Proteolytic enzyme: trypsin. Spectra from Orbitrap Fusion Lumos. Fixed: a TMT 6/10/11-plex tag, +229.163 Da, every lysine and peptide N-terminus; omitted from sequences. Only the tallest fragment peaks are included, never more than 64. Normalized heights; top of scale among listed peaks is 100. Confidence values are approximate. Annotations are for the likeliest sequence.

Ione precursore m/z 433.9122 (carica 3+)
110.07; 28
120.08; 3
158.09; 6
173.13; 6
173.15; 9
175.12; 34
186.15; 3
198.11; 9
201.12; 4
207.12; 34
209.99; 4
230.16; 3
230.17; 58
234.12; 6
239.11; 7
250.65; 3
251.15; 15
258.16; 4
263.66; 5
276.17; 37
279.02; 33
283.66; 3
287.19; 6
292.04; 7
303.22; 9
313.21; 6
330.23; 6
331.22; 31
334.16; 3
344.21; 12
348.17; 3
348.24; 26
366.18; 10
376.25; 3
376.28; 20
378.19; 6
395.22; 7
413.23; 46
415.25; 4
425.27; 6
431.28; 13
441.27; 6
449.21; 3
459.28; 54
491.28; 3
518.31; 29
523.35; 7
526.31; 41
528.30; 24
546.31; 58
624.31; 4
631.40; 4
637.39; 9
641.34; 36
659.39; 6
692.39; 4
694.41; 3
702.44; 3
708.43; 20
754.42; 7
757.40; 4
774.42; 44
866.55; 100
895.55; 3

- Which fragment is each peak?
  {"y1 +R": 175.12, "y2 +T": 276.17, "y3 +H": 413.23, "y3++": 207.12, "y4 +L": 526.31, "y4++": 263.66, "y5 +D": 641.34, "y6 +L": 754.42, "b1 +T": 331.22, "b2 +Q": 459.28, "b3 +S": 546.31, "b4 +L": 659.39, "b5 +D": 774.42, "y1-NH3": 158.09, "y2-H2O": 258.16, "y3-H2O": 395.22, "y3-H2O++": 198.11, "y5-NH3": 624.31, "b2-H2O": 441.27, "b3-H2O": 528.30, "b5-NH3": 757.40, "a1": 303.22, "a2": 431.28, "a3": 518.31, "a4": 631.40, "internal SL-CO": 173.13, "internal SL": 201.12, "internal HT": 239.11, "internal LH": 251.15, "internal DLH": 366.18, "imm H": 110.07, "intact tag": 230.17}

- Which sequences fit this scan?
  1. TQSLDLHTR (confidence 99%)